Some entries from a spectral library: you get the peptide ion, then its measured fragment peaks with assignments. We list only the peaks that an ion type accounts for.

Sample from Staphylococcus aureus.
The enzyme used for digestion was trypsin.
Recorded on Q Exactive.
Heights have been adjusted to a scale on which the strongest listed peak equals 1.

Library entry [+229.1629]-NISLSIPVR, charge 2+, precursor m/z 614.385
112.087 [0.088] <imm R-17>
158.092 [0.126] <y1-17>
169.134 [0.208] <int. PV-28>
175.119 [1.000] <y1>
197.129 [0.171] <int. PV>
230.170 [0.604] <cleaved tag>
257.161 [0.084] <y2-17>
316.218 [0.097] <a1>
344.213 [0.442] <b1>
371.240 [0.228] <y3>
429.302 [0.150] <a2>
457.297 [0.178] <b2>
484.324 [0.051] <y4>
526.320 [0.039] <b3-18>
544.330 [0.218] <b3>
571.357 [0.090] <y5>
629.420 [0.047] <a4>
639.403 [0.052] <b4-18>
657.413 [0.261] <b4>
684.439 [0.106] <y6>
716.451 [0.057] <a5>
726.434 [0.337] <b5-18>
744.445 [0.798] <b5>
771.472 [0.321] <y7>
829.535 [0.110] <a6>
839.518 [0.245] <b6-18>
857.529 [0.304] <b6>
884.556 [0.233] <y8>
How sure: confident, 99%

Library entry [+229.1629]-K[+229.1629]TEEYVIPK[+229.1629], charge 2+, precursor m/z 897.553
230.170 [0.259] <cleaved tag>
376.276 [0.086] <y1>
473.328 [1.000] <y2>
559.433 [0.040] <a1>
586.413 [0.113] <y3>
660.481 [0.011] <a2>
685.481 [0.027] <y4>
688.476 [0.029] <b2>
789.523 [0.018] <a3>
817.519 [0.061] <b3>
848.544 [0.034] <y5>
918.566 [0.031] <a4>
946.561 [0.147] <b4>
977.586 [0.018] <y6>
1081.630 [0.059] <a5>
1106.628 [0.013] <y7>
1109.624 [0.370] <b5>
1180.697 [0.125] <a6>
1207.683 [0.047] <y8>
1208.692 [0.604] <b6>
1293.780 [0.049] <a7>
1321.777 [0.501] <b7>
How sure: confident, 99%

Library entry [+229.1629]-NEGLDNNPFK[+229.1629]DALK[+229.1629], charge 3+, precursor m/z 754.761
230.170 [1.000] <cleaved tag>
316.218 [0.080] <a1>
344.212 [0.255] <b1>
376.275 [0.465] <y1>
445.260 [0.146] <a2>
473.255 [0.290] <b2>
489.359 [0.185] <y2>
530.276 [0.176] <b3>
560.396 [0.689] <y3>
615.365 [0.085] <a4>
643.360 [0.153] <b4>
675.422 [0.347] <y4>
717.413 [0.077] <int. PFK[+229.1629]D>
748.757 [0.057] <p-18(3+)>
758.386 [0.588] <b5>
872.430 [0.200] <b6>
958.476 [0.078] <a7>
969.445 [0.071] <b7-17>
986.472 [0.396] <b7>
1032.681 [0.186] <y5>
1179.748 [0.064] <y6>
1213.569 [0.034] <b9-17>
1230.598 [0.051] <b9>
1276.802 [0.548] <y7>
1373.819 [0.058] <y8-17>
1390.843 [0.087] <y8>
1487.864 [0.045] <y9-17>
1504.886 [0.282] <y9>
1559.857 [0.051] <a10>
1587.851 [0.099] <b10>
1619.911 [0.060] <y10>
1685.851 [0.055] <b11-17>
1702.878 [0.365] <b11>
1773.909 [0.113] <b12>
1790.018 [0.091] <y12>
1886.997 [0.067] <b13>
1902.048 [0.042] <y13-17>
1919.063 [0.043] <y13>
How sure: confident, 99%

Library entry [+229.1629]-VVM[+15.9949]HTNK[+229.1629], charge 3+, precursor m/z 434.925
110.071 [1.000] <imm H>
221.103 [0.039] <int. HT-18>
230.170 [0.501] <cleaved tag>
239.114 [0.023] <int. HT>
301.243 [0.151] <a1>
329.238 [0.232] <b1>
376.275 [0.240] <y1>
400.312 [0.192] <a2>
428.306 [0.458] <b2>
473.292 [0.090] <y2-17>
490.318 [0.489] <y2>
511.343 [0.586] <b3-64>
574.338 [0.032] <y3-17>
575.342 [0.209] <b3>
591.366 [0.467] <y3>
648.402 [0.128] <b4-64>
710.414 [0.166] <y4-18>
728.424 [0.077] <y4>
749.450 [0.074] <b5-64>
811.462 [0.027] <y5-64>
863.493 [0.066] <b6-64>
910.528 [0.017] <y6-64>
How sure: confident, 99%

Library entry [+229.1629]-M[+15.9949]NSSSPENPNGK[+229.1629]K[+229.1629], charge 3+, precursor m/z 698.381
230.170 [0.685] <cleaved tag>
341.145 [0.069] <int. PEN>
376.276 [0.203] <y1>
377.206 [0.050] <b1>
427.250 [0.088] <b2-64>
514.283 [0.074] <b3-64>
601.315 [0.139] <b4-64>
665.312 [0.044] <b4>
688.346 [0.257] <b5-64>
752.344 [0.099] <b5>
790.554 [0.264] <y3>
904.598 [0.095] <y4>
914.442 [0.207] <b7-64>
978.439 [0.059] <b7>
1001.652 [1.000] <y5>
1028.484 [0.173] <b8-64>
1115.693 [0.320] <y6>
1341.795 [0.103] <y8>
1428.821 [0.056] <y9>
1515.851 [0.074] <y10>
1653.857 [0.063] <b12-64>
1716.933 [0.113] <y12>
How sure: confident, 99%

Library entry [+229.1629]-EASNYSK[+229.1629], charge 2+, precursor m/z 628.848
136.076 [0.016] <imm Y>
230.170 [1.000] <cleaved tag>
331.218 [0.303] <a1>
359.213 [0.584] <b1>
376.276 [0.274] <y1>
402.255 [0.124] <a2>
430.250 [0.310] <b2>
445.297 [0.017] <y2-18>
463.308 [0.386] <y2>
489.287 [0.055] <a3>
499.272 [0.020] <b3-18>
517.282 [0.224] <b3>
603.330 [0.091] <a4>
613.314 [0.044] <b4-18>
626.371 [0.250] <y3>
631.325 [0.394] <b4>
723.388 [0.049] <y4-17>
740.414 [0.174] <y4>
766.393 [0.182] <a5>
794.388 [0.298] <b5>
809.435 [0.021] <y5-18>
827.446 [0.321] <y5>
853.424 [0.040] <a6>
863.406 [0.033] <b6-18>
880.479 [0.030] <y6-18>
881.418 [0.183] <b6>
898.484 [0.500] <y6>
How sure: confident, 99%